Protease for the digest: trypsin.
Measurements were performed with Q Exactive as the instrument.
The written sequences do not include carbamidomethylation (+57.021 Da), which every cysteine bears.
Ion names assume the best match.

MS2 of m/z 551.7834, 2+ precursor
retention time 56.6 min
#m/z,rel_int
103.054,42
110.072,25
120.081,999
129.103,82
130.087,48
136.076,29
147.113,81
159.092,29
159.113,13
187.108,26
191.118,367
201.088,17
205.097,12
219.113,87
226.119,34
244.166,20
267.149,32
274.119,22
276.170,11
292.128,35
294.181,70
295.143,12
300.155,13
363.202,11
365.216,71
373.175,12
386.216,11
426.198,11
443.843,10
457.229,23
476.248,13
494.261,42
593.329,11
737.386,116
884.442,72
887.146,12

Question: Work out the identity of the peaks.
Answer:
120.081 → Imm-F
129.103 → y(1)-18
130.087 → y(1)-17
147.113 → y(1)
159.113 → int(SV-28)
187.108 → int(SV)
191.118 → a(2)
201.088 → int(EA)
205.097 → int(FG)
219.113 → b(2)
267.149 → int(FF-28)
274.119 → int(FGS-18)
276.170 → y(2)-18
292.128 → int(FGS)
294.181 → y(2)
295.143 → int(FF)
300.155 → int(VEA)
365.216 → y(3)
476.248 → y(4)-18
494.261 → y(4)
593.329 → y(5)
737.386 → y(7)
884.442 → y(8)

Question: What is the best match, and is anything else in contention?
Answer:
1. AFFGSVEAFK	0.99